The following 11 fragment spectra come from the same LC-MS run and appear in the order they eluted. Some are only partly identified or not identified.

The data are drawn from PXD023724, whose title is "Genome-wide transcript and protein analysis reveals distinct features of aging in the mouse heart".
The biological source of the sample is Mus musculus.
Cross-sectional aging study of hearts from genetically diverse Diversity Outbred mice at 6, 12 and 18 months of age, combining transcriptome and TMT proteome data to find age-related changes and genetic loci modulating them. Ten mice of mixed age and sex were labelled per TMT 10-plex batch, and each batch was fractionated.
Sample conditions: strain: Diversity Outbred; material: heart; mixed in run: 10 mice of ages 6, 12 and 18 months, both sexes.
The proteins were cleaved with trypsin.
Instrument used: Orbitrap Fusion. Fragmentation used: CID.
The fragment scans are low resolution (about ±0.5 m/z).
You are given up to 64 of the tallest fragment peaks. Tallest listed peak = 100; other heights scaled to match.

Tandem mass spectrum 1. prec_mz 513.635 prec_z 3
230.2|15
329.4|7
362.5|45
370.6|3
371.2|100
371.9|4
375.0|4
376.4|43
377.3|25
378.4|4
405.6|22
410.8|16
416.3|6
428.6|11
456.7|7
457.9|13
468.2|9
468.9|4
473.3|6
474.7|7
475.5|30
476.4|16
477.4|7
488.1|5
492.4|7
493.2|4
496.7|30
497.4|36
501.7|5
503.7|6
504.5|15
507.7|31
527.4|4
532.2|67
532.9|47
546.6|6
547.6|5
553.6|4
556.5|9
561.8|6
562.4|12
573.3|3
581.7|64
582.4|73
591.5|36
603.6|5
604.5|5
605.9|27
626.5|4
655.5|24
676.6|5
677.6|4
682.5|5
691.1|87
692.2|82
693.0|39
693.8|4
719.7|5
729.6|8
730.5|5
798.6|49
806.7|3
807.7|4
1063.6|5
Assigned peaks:
376.4 → y1
504.5 → y3
591.5 → y4
719.7 → y5
556.5 → y9++
605.9 → y10++
329.4 → b1
527.4 → b3
626.5 → b4
410.8 → b6++
582.4 → b10++
416.3 → y2-NH3
428.6 → b2 or y6++
507.7 → parent-H2O+++
Potential peptides:
* [TMT6plex]-VVVVGDQSAGK[TMT6plex] with a sodium ion in place of a proton (+21.982 Da); the site is not settled (low, 40%)

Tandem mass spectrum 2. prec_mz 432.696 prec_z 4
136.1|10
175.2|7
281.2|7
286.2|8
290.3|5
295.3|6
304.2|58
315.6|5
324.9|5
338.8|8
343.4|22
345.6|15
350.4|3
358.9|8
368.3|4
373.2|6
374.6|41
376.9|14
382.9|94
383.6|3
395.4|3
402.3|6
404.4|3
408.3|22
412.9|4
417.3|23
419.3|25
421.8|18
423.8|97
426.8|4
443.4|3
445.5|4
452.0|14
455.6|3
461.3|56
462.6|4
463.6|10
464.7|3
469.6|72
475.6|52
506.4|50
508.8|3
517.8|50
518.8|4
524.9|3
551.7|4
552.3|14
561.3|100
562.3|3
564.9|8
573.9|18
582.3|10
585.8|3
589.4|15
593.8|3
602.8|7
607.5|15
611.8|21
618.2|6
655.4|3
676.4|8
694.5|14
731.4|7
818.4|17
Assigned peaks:
175.2 → y1
304.2 → y2
419.3 → y3
582.3 → y4
461.3 → y7++
517.8 → y8++
561.3 → y9++
611.8 → y10++
343.4 → b1
506.4 → b2
607.5 → b3
694.5 → b4
573.9 → b8++
655.4 → b9++
286.2 → y2-H2O
402.3 → y3-NH3
552.3 → y9-H2O++
589.4 → b3-H2O
676.4 → b4-H2O
564.9 → b8-H2O++
423.8 → b6-H2O++ or y6-H2O++
136.1 → imm. Y
Potential peptides:
* [TMT6plex]-IYTSIGEDYDER and a calcium ion in place of two protons (+37.947 Da), position not fixed by the fragments (fairly high, 90%)
Organism: Mus musculus

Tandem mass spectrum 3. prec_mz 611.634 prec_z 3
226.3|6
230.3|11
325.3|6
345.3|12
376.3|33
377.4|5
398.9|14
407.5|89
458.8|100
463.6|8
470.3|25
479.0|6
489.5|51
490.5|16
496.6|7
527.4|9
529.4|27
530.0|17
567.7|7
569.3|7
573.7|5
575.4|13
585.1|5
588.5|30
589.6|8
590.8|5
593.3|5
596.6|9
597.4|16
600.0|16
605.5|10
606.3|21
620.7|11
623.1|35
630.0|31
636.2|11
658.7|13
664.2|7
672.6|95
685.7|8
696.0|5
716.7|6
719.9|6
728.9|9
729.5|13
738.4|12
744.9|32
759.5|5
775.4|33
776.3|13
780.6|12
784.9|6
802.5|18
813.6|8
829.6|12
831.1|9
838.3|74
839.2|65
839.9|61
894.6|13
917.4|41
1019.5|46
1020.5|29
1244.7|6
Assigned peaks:
376.3 → y1
780.6 → y4
894.6 → y5
630.0 → y8++
744.9 → y10++
345.3 → b1
575.4 → b3
802.5 → b5
470.3 → b6++
527.4 → b7++
729.5 → b10++
620.7 → b8++ or y8-H2O++
377.4 → y1 isotope
Potential peptides:
* [TMT6plex]-DTEQVDNWMSK[TMT6plex], carrying a sodium ion in place of a proton (+21.982 Da) at an undetermined site (low, 40%)

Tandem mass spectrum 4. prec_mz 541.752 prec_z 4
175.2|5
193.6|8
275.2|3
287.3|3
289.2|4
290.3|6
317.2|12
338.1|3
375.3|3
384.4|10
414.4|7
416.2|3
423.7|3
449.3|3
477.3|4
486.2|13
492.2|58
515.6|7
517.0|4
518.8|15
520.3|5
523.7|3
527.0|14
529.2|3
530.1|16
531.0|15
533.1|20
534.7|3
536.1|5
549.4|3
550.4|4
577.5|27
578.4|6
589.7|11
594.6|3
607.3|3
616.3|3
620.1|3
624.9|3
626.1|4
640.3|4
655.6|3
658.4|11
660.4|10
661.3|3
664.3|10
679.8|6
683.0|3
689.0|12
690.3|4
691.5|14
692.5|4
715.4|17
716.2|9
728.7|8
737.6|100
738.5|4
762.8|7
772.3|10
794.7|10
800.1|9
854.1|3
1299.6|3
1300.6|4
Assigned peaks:
175.2 → y1
290.3 → y2
530.1 → y9++
660.4 → y11++
689.0 → y12++
737.6 → y13++
794.7 → y14++
317.2 → b1
414.4 → b2
577.5 → b3
691.5 → b4
549.4 → a3
578.4 → b3 isotope
692.5 → b4 isotope
Potential peptides:
* [TMT6plex]-SPYNPGFLYGSPTPEDR with a calcium ion in place of two protons (+37.947 Da); the site is not settled (fairly high, 90%)
Organism: Mus musculus

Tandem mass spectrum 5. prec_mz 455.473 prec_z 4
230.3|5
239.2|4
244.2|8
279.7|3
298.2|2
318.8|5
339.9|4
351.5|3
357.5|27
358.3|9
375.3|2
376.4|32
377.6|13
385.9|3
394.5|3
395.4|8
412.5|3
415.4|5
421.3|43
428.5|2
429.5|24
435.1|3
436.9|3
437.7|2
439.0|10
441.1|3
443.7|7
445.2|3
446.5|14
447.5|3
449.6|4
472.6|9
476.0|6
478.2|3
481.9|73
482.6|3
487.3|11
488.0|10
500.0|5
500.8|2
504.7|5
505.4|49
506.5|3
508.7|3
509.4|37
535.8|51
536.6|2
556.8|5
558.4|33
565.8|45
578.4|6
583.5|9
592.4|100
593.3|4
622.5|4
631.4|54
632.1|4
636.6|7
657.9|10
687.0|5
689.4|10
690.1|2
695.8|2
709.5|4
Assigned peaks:
376.4 → y1
505.4 → y2
509.4 → y6++
565.8 → y7++
631.4 → y8++
429.5 → b2
558.4 → b3
689.4 → b4
535.8 → b7++
592.4 → b8++
657.9 → b9++
583.5 → b8-H2O++
506.5 → y2 isotope
Potential peptides:
* [TMT6plex]-QAEMLDDLMEK[TMT6plex] + a calcium ion in place of two protons (+37.947 Da) (site open) (fairly high, 90%)
Organism: Mus musculus

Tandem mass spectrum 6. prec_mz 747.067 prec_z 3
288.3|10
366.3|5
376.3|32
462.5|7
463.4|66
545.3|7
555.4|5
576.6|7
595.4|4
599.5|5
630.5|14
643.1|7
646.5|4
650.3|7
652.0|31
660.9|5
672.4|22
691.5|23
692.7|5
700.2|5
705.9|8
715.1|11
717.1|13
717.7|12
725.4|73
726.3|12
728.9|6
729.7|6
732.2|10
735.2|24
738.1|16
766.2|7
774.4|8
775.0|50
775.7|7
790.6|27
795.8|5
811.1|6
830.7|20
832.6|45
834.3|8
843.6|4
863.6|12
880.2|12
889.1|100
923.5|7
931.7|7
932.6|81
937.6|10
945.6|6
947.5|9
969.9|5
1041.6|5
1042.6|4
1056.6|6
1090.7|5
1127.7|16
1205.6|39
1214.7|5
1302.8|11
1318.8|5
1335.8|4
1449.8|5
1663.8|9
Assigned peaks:
376.3 → y1
463.4 → y2
576.6 → y3
691.5 → y4
790.6 → y5
937.6 → y6
545.3 → b3
646.5 → b4
717.7 → b5
830.7 → b6
945.6 → b7
1302.8 → b10
652.0 → b10++
1449.8 → b11
725.4 → b11++
775.0 → b12++
1663.8 → b13
832.6 → b13++
889.1 → b14++
932.6 → b15++
643.1 → b10-H2O++
766.2 → b12-H2O++
880.2 → b14-H2O++
923.5 → b15-H2O++
692.7 → y4 isotope
Potential peptides:
* [TMT6plex]-N[Deamidated]SLTALDDNQFVDISK[TMT6plex] (fairly high, 95%)
Organism: Mus musculus
Order not fixed by the main ion series: N1-L3, D8-Q10

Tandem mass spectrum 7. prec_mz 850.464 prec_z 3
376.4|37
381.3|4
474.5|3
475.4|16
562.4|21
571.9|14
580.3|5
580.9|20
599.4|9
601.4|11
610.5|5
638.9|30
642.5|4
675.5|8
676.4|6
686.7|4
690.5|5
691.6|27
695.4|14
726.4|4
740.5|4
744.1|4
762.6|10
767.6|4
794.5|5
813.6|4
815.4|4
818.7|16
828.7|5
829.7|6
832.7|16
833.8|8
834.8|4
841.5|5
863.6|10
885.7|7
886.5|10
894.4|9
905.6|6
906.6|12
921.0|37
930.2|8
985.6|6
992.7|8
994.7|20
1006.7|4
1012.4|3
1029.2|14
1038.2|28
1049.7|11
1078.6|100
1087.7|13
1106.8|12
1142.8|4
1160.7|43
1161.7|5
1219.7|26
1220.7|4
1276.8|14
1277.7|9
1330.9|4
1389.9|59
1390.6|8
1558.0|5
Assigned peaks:
376.4 → y1
475.4 → y2
562.4 → y3
691.6 → y4
762.6 → y5
863.6 → y6
992.7 → y7
1160.7 → y9
580.9 → y9++
1330.9 → y11
832.7 → y14++
642.5 → b4
886.5 → b6
1049.7 → b7
1106.8 → b8
1219.7 → b9
1276.8 → b10
638.9 → b10++
1389.9 → b11
695.4 → b11++
744.1 → b12++
1558.0 → b13
930.2 → b16++
994.7 → b17++
1038.2 → b18++
1087.7 → b19++
740.5 → b5-NH3
885.7 → b15-H2O++
921.0 → b16-H2O++
985.6 → b17-H2O++
1029.2 → b18-H2O++
1078.6 → b19-H2O++ or a8
1161.7 → y9 isotope
1220.7 → b9 isotope
1277.7 → b10 isotope
Potential peptides:
* [TMT6plex]-VLAEN[Deamidated]EYGIGLPAETAESVK[TMT6plex] (fairly high, 95%)
Organism: Mus musculus
Order not fixed by the main ion series: V1-E4, N5-E6

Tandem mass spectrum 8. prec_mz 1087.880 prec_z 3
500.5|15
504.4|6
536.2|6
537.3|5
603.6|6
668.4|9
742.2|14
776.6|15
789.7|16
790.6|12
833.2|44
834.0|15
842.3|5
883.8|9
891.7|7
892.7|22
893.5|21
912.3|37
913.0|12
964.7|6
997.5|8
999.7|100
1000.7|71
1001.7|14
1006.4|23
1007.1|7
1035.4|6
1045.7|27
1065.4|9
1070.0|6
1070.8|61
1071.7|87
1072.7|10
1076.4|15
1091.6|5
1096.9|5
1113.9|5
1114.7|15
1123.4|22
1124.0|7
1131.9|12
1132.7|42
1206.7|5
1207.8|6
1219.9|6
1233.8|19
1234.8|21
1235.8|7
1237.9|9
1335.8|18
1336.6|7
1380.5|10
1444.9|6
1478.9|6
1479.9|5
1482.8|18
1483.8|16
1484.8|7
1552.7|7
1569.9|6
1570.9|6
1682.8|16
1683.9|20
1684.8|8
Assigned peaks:
504.4 → y2
603.6 → y3
789.7 → y5
999.7 → y7
500.5 → y7++
1070.8 → y8
1233.8 → y9
1478.9 → y12
1091.6 → b8
1206.7 → b9
1335.8 → b10
1482.8 → b11
1569.9 → b12
1682.8 → b13
892.7 → b14++
1096.9 → b18++
1552.7 → b12-NH3
833.2 → b13-H2O++
883.8 → b14-H2O++
912.3 → b15-H2O++
1000.7 → y7 isotope
1336.6 → b10 isotope
1479.9 → y12 isotope
1483.8 → b11 isotope
1570.9 → b12 isotope
1683.9 → b13 isotope
Potential peptides:
* [TMT6plex]-VEGDTC[Carbamidomethyl]SLN[Deamidated]EFSITGSTYAPIGEVQK[TMT6plex] (fairly high, 95%)
Organism: Mus musculus
Order not fixed by the main ion series: V1-L8, G15-T17, P20-I21, G22-E23, Q25-K26

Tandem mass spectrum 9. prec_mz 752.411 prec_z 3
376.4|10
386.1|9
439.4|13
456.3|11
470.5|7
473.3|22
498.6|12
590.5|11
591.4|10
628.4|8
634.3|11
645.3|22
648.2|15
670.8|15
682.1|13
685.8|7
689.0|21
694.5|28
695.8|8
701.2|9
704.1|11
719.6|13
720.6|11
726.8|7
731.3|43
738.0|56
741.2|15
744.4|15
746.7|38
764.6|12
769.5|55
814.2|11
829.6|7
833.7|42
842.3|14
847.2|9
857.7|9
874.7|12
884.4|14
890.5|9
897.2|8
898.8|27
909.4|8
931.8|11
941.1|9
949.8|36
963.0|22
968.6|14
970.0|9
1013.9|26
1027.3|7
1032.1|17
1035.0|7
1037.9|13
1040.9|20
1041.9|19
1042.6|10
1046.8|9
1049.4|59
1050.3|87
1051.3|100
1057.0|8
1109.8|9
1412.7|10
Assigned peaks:
376.4 → y1
590.5 → y3
719.6 → y4
670.8 → y9++
842.3 → y12++
898.8 → y13++
963.0 → y14++
648.2 → b9++
833.7 → b12++
884.4 → b13++
746.7 → parent-H2O+++
Potential peptides:
* [TMT6plex]-TELNQTVQELEETLK[TMT6plex] with a sodium ion in place of a proton (+21.982 Da); the site is not settled (very low, 30%)

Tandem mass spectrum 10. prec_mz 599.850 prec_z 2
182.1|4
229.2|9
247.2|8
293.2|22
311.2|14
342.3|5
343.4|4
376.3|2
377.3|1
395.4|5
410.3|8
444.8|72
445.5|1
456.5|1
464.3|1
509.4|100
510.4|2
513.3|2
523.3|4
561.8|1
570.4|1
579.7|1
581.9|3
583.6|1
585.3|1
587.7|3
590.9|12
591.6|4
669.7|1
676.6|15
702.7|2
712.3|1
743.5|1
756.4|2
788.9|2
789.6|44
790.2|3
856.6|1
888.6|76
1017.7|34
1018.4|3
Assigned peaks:
182.1 → y1
311.2 → y2
410.3 → y3
523.3 → y4
343.4 → b1
513.3 → b3
676.6 → b4
789.6 → b5
888.6 → b6
1017.7 → b7
293.2 → y2-H2O
590.9 → parent-H2O++
Potential peptides:
* [TMT6plex]-ILGYIVEY (high, 99%)
Organism: Mus musculus
Order not fixed by the main ion series: L2-G3

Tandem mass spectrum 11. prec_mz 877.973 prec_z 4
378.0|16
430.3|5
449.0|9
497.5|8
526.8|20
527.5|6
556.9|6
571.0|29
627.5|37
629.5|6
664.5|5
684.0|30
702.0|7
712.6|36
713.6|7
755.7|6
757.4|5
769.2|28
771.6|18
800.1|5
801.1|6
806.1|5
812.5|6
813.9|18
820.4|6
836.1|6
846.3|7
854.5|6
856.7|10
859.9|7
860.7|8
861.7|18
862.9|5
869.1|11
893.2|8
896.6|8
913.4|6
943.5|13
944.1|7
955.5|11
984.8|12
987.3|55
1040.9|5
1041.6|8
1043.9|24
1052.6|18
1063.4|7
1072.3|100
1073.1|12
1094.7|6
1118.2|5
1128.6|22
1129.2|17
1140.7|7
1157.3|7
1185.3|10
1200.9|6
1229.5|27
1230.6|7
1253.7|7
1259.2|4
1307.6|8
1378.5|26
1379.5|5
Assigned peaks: no ion series assigned
Potential peptides: not identified